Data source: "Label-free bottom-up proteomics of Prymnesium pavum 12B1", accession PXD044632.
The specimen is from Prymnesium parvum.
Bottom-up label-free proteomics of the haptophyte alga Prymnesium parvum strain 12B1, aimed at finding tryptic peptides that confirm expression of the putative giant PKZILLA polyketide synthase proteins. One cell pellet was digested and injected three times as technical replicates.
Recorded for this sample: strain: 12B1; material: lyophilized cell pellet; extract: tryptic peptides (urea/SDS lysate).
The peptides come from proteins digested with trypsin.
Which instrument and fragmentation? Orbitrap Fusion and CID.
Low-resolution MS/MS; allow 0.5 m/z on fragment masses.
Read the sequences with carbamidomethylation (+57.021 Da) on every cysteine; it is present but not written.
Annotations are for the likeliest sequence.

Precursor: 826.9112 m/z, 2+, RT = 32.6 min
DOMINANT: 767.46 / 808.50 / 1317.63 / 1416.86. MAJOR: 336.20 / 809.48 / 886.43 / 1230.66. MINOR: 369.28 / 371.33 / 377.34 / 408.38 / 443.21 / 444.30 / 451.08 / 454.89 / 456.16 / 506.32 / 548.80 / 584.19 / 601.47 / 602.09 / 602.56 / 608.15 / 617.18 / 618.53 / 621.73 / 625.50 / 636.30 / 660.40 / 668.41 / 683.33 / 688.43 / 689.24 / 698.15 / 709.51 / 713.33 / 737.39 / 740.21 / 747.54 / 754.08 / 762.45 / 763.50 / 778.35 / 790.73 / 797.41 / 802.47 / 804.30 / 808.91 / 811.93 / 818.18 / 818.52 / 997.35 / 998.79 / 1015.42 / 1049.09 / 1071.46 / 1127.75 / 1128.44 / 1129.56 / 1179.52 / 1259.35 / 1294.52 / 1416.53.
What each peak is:
660.40,y6
886.43,y8
1015.42,y9
1129.56,y10
1230.66,y11
1317.63,y12
1416.86,y13
336.20,b3
767.46,b7
506.32,b5-H2O
818.18,p-H2O++
Likeliest peptide: VHVSTNEPEANNTIK (confidence 99%)
Molecular formula: C69H113N21O26; Precursor error: -5.3 ppm; Share of listed intensity explained: 35%; Backbone bonds with an ion: 7 of 14; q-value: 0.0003; Species: Prymnesium parvum; Residues whose order the peaks leave open: V1-H2, P8-E9, A10-K15